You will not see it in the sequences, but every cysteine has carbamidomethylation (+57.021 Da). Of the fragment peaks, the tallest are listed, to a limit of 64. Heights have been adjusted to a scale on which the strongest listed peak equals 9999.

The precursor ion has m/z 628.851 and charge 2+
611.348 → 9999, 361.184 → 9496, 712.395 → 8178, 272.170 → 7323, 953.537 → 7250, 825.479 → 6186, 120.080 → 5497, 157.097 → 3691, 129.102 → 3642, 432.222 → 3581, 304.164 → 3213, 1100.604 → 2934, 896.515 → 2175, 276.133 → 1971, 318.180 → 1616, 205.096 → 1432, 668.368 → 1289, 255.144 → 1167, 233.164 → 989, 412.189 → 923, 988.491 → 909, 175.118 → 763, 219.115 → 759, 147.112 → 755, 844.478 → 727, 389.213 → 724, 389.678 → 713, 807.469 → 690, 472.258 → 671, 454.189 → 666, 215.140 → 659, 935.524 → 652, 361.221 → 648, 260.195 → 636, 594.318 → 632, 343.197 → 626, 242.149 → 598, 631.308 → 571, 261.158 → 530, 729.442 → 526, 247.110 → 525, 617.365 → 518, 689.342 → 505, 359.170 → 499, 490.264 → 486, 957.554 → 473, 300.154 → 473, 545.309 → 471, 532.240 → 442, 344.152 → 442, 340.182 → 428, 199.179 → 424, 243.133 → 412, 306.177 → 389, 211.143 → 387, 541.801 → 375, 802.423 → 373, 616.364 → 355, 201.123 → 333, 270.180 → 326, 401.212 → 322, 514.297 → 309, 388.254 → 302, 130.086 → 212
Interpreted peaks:
ion	m/z
y1 +R	175.12
y2 +P	272.17
y3 +E	401.21
y4 +L	514.30
y5 +P	611.35
y5++	306.18
y6 +T	712.40
y7 +L	825.48
y8 +A	896.52
y9 +G	953.54
y10 +F	1100.60
b1 +[+43.0058]-L	157.10
b2 +F	304.16
b3 +G	361.18
b4 +A	432.22
b5 +L	545.31
y2-NH3	255.14
y5-NH3	594.32
y7-H2O	807.47
y9-H2O	935.52
y10-H2O++	541.80
a1	129.10
int FG	205.10
int PL	211.14
int LT	215.14
int GAL	242.15
int LE	243.13
int FGA	276.13
int GALT	343.20
imm. F	120.08
Suggested sequence: [+43.0058]-LFGALTPLEPR - 0.99
PTMs: carbamylation on the N-terminus; Chemical formula: C58H93N15O16; Share of listed intensity explained: 80%; Cleavages seen: 10 of 10; From protein: AP-3 complex subunit delta-1 (AP3D1, O14617); Species: Homo sapiens; Precursor neutral mass: 1255.687 Da

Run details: The sample was sourced from Homo sapiens. Experimental condition: run type: fraction series; strain: HEK293; material: cells; dose: 1 mg peptide; fraction: 01. The peptides come from proteins digested with trypsin. Fragmentation by HCD.